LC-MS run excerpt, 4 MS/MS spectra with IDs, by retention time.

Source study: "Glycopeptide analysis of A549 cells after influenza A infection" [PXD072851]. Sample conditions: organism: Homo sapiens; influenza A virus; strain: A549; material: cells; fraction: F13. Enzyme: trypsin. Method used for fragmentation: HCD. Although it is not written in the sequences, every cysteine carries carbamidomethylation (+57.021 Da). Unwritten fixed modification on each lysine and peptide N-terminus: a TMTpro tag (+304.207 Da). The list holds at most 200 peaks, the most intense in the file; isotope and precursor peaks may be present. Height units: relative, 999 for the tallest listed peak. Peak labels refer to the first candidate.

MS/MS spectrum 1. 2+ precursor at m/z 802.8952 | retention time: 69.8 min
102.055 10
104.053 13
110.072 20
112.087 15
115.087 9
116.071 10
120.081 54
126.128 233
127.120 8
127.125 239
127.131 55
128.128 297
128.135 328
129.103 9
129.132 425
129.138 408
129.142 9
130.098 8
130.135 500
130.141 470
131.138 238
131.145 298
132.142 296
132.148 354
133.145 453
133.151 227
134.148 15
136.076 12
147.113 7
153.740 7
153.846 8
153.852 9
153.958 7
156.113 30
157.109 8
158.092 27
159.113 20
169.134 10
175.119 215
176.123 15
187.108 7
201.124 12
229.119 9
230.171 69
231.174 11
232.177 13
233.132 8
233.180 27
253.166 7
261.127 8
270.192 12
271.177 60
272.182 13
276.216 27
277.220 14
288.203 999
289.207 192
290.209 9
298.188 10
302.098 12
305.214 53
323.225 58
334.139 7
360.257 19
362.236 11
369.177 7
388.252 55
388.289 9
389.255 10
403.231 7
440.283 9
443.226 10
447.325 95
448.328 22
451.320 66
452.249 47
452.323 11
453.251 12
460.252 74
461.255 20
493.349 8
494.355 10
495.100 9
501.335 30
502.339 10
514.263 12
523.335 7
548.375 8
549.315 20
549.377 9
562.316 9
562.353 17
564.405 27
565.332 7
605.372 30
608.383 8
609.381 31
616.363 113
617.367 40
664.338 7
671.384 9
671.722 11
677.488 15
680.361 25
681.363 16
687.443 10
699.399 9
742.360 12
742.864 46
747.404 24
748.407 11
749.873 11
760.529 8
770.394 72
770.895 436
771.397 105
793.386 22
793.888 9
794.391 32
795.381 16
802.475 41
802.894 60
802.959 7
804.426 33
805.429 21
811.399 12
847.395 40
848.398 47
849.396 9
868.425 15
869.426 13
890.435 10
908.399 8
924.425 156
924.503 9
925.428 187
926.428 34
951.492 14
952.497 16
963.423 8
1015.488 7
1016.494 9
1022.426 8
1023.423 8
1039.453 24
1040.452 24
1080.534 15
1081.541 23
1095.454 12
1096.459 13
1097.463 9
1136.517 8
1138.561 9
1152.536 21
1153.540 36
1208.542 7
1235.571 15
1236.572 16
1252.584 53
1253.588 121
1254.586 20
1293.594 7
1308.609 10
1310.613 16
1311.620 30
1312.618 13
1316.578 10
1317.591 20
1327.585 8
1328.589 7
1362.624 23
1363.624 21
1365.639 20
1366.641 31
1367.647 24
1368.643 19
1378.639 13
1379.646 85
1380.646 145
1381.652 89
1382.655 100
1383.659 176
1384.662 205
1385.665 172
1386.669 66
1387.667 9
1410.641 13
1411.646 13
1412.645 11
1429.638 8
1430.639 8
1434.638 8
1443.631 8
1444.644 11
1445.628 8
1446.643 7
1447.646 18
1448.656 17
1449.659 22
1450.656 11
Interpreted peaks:
* 175.119 = y1+
* 288.203 = y2+
* 403.231 = y3+
* 460.252 = y4+
* 793.386 = y7+
* 924.425 = y8+
* 1039.453 = y9+
* 1152.536 = y10+
* 452.249 = b1+
* 565.332 = b2+
* 680.361 = b3+
* 811.399 = b4+
* 868.425 = b5+
* 1015.488 = b6+
* 1316.578 = b9+
* 157.109 = y1-H2O+
* 158.092 = y1-NH3+
* 270.192 = y2-H2O+
* 271.177 = y2-NH3+
* 443.226 = y4-NH3+
* 1022.426 = y9-NH3+
* 501.335 = b2-CH4SO+
* 616.363 = b3-CH4SO+
* 747.404 = b4-CH4SO+
* 804.426 = b5-CH4SO+
* 951.492 = b6-CH4SO+
* 1080.534 = b7-CH4SO+
* 1252.584 = b9-CH4SO+
* 1411.646 = b10-H2O+
* 770.394 = p-CH4SO++
* 302.098 = int(EGD)
* 334.139 = int(GFE)
* 102.055 = Imm-E
* 104.053 = Imm-M
* 112.087 = Imm-R-NH3
* 120.081 = Imm-F
* 305.214 = tag ion
* 126.128 = reporter
* 127.120 = reporter
* 127.125 = reporter
* 127.131 = reporter
* 128.128 = reporter
* 128.135 = reporter
* 129.132 = reporter
* 129.138 = reporter
* 129.142 = reporter
* 130.135 = reporter
* 130.141 = reporter
* 131.138 = reporter
* 131.145 = reporter
* 132.142 = reporter
* 132.148 = reporter
* 133.145 = reporter
* 133.151 = reporter
* 134.148 = reporter
* 176.123 = y1+ M+1
* 272.182 = y2-NH3+ M+1
* 289.207 = y2+ M+1
* 290.209 = y2+ M+2
* 453.251 = b1+ M+1
* 461.255 = y4+ M+1
* 502.339 = b2-CH4SO+ M+1
* 617.367 = b3-CH4SO+ M+1
* 681.363 = b3+ M+1
* 748.407 = b4-CH4SO+ M+1
* 770.895 = p-CH4SO++ M+1
* 771.397 = p-CH4SO++ M+2
* 794.391 = y7+ M+1
* 805.429 = b5-CH4SO+ M+1
* 869.426 = b5+ M+1
* 925.428 = y8+ M+1
* 926.428 = y8+ M+2
* 952.497 = b6-CH4SO+ M+1
* 1016.494 = b6+ M+1
* 1023.423 = y9-NH3+ M+1
* 1040.452 = y9+ M+1
* 1081.541 = b7-CH4SO+ M+1
* 1153.540 = y10+ M+1
* 1253.588 = b9-CH4SO+ M+1
* 1254.586 = b9-CH4SO+ M+2
* 1317.591 = b9+ M+1
* 1412.645 = b10-H2O+ M+1
Candidates: {"M(ox)IDMGFEGDIR selected as M+1": "99%"}

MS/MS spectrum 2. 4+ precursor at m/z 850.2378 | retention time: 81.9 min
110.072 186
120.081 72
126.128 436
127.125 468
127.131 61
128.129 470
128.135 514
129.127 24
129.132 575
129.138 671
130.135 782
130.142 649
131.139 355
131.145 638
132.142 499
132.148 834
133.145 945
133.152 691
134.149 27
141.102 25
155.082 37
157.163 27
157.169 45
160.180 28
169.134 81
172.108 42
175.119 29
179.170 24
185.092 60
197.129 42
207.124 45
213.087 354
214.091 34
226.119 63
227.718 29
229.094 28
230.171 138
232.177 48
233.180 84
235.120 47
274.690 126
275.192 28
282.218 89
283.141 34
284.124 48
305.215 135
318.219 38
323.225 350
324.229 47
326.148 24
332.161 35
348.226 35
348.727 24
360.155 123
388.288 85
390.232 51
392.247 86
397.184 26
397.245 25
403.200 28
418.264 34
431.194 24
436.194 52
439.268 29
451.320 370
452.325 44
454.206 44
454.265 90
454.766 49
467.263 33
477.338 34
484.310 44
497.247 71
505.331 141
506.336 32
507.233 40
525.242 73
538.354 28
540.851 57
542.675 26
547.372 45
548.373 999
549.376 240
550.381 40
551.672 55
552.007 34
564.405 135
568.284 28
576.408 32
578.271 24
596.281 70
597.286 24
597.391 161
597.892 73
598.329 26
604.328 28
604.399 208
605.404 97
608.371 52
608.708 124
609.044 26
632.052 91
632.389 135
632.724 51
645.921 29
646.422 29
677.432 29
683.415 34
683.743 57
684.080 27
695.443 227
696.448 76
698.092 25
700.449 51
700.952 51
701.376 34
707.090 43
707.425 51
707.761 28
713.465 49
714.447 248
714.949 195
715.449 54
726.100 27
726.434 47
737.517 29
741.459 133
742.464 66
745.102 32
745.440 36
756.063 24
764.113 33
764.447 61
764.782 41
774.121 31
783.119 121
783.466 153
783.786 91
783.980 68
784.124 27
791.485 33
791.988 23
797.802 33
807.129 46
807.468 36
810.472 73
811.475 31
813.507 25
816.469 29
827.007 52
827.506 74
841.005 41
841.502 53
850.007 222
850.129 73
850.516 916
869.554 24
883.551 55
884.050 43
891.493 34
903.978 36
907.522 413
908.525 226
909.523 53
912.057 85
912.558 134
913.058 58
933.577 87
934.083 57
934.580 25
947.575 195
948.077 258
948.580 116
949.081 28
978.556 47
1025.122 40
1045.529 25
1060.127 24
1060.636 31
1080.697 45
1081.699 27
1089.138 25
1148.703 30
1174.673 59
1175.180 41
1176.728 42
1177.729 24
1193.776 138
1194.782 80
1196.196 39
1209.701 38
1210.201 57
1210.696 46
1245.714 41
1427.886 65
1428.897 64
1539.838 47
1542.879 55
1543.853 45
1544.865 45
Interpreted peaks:
* 451.320 = y1+
* 548.373 = y2+
* 274.690 = y2++
* 695.443 = y3+
* 348.226 = y3++
* 810.472 = y4+
* 907.522 = y5+
* 454.265 = y5++
* 978.556 = y6+
* 737.517 = b1+
* 484.310 = b3++
* 1080.697 = b4+
* 540.851 = b4++
* 1193.776 = b5+
* 597.391 = b5++
* 645.921 = b6++
* 1427.886 = b7+
* 714.447 = b7++
* 791.485 = b9++
* 827.007 = b10++
* 551.672 = b10+++
* 883.551 = b11++
* 912.057 = b12++
* 608.371 = b12+++
* 947.575 = b13++
* 632.052 = b13+++
* 683.415 = b15+++
* 1060.127 = b16++
* 707.090 = b16+++
* 726.100 = b17+++
* 745.102 = b18+++
* 764.113 = b19+++
* 783.119 = b20+++
* 1209.701 = b21++
* 677.432 = y3-H2O+
* 155.082 = int(PG)
* 185.092 = int(PD-CO)
* 207.124 = int(PH-CO)
* 213.087 = int(PD)
* 226.119 = int(PGA)
* 229.094 = int(GGGG)
* 235.120 = int(PH)
* 283.141 = int(GAPG)
* 284.124 = int(APD)
* 324.229 = int(LLP)
* 360.155 = int(PDF)
* 397.184 = int(PGAGGG)
* 431.194 = int(APDF)
* 467.263 = int(PGALGA)
* 110.072 = Imm-H
* 120.081 = Imm-F
* 305.215 = tag ion
* 126.128 = reporter
* 127.125 = reporter
* 127.131 = reporter
* 128.129 = reporter
* 128.135 = reporter
* 129.127 = reporter
* 129.132 = reporter
* 129.138 = reporter
* 130.135 = reporter
* 130.142 = reporter
* 131.139 = reporter
* 131.145 = reporter
* 132.142 = reporter
* 132.148 = reporter
* 133.145 = reporter
* 133.152 = reporter
* 134.149 = reporter
* 214.091 = int(PD) M+1
* 275.192 = y2++ M+1
* 348.727 = y3++ M+1
* 452.325 = y1+ M+1
* 454.766 = y5++ M+1
* 549.376 = y2+ M+1
* 550.381 = y2+ M+2
* 552.007 = b10+++ M+1
* 597.892 = b5++ M+1
* 608.708 = b12+++ M+1
* 609.044 = b12+++ M+2
* 632.389 = b13+++ M+1
* 632.724 = b13+++ M+2
* 646.422 = b6++ M+1
* 683.743 = b15+++ M+1
* 684.080 = b15+++ M+2
* 696.448 = y3+ M+1
* 707.425 = b16+++ M+1
* 707.761 = b16+++ M+2
* 714.949 = b7++ M+1
* 715.449 = b7++ M+2
* 726.434 = b17+++ M+1
* 745.440 = b18+++ M+1
* 764.447 = b19+++ M+1
* 764.782 = b19+++ M+2
* 791.988 = b9++ M+1
* 811.475 = y4+ M+1
* 827.506 = b10++ M+1
* 884.050 = b11++ M+1
* 908.525 = y5+ M+1
* 909.523 = y5+ M+2
* 912.558 = b12++ M+1
* 913.058 = b12++ M+2
* 948.077 = b13++ M+1
* 948.580 = b13++ M+2
* 949.081 = b13++ M+3
* 1060.636 = b16++ M+1
* 1081.699 = b4+ M+1
* 1194.782 = b5+ M+1
* 1210.201 = b21++ M+1
* 1210.696 = b21++ M+2
* 1428.897 = b7+ M+1
Candidates: {"KTELLPHPGALGAPGAGGGGAAPDFPK selected as M+2": "99%"}

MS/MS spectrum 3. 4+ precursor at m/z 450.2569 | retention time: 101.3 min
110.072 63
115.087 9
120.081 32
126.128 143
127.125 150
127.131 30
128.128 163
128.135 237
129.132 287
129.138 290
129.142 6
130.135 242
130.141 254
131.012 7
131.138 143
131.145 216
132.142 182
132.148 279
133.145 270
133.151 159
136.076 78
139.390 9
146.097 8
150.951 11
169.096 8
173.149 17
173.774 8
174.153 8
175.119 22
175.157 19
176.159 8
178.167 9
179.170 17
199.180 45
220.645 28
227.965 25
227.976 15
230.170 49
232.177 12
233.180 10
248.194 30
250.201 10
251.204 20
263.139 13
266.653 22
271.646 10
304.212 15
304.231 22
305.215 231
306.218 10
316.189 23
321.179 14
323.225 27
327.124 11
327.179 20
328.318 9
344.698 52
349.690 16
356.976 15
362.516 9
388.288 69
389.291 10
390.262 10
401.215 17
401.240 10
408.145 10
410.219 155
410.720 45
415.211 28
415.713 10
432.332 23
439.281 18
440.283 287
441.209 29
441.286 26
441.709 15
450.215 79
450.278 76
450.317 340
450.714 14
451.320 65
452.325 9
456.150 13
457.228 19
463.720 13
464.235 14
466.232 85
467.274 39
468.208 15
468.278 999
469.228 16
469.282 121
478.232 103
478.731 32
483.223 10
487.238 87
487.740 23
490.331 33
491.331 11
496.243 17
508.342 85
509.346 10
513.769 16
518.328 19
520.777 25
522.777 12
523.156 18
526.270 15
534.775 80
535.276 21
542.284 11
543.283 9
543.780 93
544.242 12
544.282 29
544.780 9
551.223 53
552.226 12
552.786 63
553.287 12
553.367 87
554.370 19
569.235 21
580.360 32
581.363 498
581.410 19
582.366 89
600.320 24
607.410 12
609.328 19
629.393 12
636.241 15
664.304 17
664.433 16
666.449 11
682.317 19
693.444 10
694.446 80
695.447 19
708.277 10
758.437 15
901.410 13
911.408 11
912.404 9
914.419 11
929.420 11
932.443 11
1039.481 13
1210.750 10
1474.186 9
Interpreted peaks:
* 508.342 = y2+
* 607.410 = y3+
* 304.212 = y3++
* 664.433 = y4+
* 496.243 = y7++
* 552.786 = y8++
* 609.328 = y9++
* 468.278 = b1+
* 581.363 = b2+
* 694.446 = b3+
* 490.331 = y2-H2O+
* 487.238 = y7-H2O++
* 543.780 = y8-H2O++
* 600.320 = y9-H2O++
* 440.283 = a1+
* 553.367 = a2+
* 666.449 = a3+
* 136.076 = Imm-Y
* 305.215 = tag ion
* 126.128 = reporter
* 127.125 = reporter
* 127.131 = reporter
* 128.128 = reporter
* 128.135 = reporter
* 129.132 = reporter
* 129.138 = reporter
* 129.142 = reporter
* 130.135 = reporter
* 130.141 = reporter
* 131.138 = reporter
* 131.145 = reporter
* 132.142 = reporter
* 132.148 = reporter
* 133.145 = reporter
* 133.151 = reporter
* 306.218 = tag ion M+1
* 441.286 = a1+ M+1
* 469.282 = b1+ M+1
* 487.740 = y7-H2O++ M+1
* 491.331 = y2-H2O+ M+1
* 509.346 = y2+ M+1
* 544.282 = y8-H2O++ M+1
* 544.780 = y8-H2O++ M+2
* 553.287 = y8++ M+1
* 554.370 = a2+ M+1
* 582.366 = b2+ M+1
* 695.447 = b3+ M+1
Candidates: {"YIIIGDMGVGK and an aluminium ion in place of three protons (+23.958 Da), position not fixed by the fragments": "90%"}

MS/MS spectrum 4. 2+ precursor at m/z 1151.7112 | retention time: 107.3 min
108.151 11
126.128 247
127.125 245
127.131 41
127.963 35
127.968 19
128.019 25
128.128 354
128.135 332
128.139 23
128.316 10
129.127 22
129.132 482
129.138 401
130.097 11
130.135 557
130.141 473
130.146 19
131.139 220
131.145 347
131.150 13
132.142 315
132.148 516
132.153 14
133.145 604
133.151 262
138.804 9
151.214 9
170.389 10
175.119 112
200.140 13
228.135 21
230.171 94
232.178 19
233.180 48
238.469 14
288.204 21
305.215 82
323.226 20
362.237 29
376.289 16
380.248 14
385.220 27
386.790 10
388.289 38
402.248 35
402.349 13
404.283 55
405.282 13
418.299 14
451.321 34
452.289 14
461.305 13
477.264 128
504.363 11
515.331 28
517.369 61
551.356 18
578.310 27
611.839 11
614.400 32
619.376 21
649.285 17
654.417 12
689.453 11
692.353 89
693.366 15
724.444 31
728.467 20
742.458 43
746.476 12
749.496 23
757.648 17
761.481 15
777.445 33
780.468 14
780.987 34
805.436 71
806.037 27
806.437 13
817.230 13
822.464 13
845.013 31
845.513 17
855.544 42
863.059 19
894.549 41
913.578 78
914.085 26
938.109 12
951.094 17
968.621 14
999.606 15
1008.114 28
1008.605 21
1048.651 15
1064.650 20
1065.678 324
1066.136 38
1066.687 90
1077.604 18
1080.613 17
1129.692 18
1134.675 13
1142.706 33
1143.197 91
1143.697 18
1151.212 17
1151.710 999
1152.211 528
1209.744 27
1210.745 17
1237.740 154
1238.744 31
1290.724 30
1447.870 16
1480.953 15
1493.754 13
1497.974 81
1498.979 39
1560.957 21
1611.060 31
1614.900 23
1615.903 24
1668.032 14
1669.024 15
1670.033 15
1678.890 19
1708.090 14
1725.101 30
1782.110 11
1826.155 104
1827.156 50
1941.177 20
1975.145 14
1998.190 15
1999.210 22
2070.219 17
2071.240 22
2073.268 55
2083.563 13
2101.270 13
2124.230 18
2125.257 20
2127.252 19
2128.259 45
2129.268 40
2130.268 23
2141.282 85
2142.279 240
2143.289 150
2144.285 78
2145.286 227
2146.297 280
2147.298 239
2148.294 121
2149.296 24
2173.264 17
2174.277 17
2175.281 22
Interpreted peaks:
* 175.119 = y1+
* 288.204 = y2+
* 402.248 = y3+
* 515.331 = y4+
* 614.400 = y5+
* 742.458 = y6+
* 855.544 = y7+
* 968.621 = y8+
* 1065.678 = y9+
* 1497.974 = y10+
* 749.496 = y10++
* 1611.060 = y11+
* 806.037 = y11++
* 1725.101 = y12+
* 863.059 = y12++
* 1826.155 = y13+
* 913.578 = y13++
* 1941.177 = y14+
* 362.237 = b1+
* 477.264 = b2+
* 578.310 = b3+
* 692.353 = b4+
* 805.436 = b5+
* 1237.740 = b6+
* 1447.870 = b8+
* 724.444 = b8++
* 1560.957 = b9+
* 780.987 = b9++
* 845.013 = b10++
* 894.549 = b11++
* 951.094 = b12++
* 1008.114 = b13++
* 1064.650 = b14++
* 385.220 = y3-NH3+
* 1048.651 = y9-NH3+
* 1480.953 = y10-NH3+
* 1708.090 = y12-NH3+
* 1998.190 = b13-NH3+
* 999.606 = b13-NH3++
* 777.445 = a5+
* 1209.744 = a6+
* 1142.706 = p-H2O++
* 1143.197 = p-NH3++
* 1151.710 = p++
* 200.140 = int(NI-CO)
* 228.135 = int(NI)
* 452.289 = int(PILQ)
* 551.356 = int(PILQV)
* 761.481 = int(TNIK)
* 305.215 = tag ion
* 126.128 = reporter
* 127.125 = reporter
* 127.131 = reporter
* 128.128 = reporter
* 128.135 = reporter
* 128.139 = reporter
* 129.127 = reporter
* 129.132 = reporter
* 129.138 = reporter
* 130.135 = reporter
* 130.141 = reporter
* 130.146 = reporter
* 131.139 = reporter
* 131.145 = reporter
* 131.150 = reporter
* 132.142 = reporter
* 132.148 = reporter
* 132.153 = reporter
* 133.145 = reporter
* 133.151 = reporter
* 806.437 = b5+ M+1
* 845.513 = b10++ M+1
* 914.085 = y13++ M+1
* 1066.687 = y9+ M+1
* 1143.697 = p-NH3++ M+1
* 1152.211 = p++ M+1
* 1210.745 = a6+ M+1
* 1238.744 = b6+ M+1
* 1498.979 = y10+ M+1
* 1827.156 = y13+ M+1
Candidates: {"GDTNIKPILQVINIR": "99%"}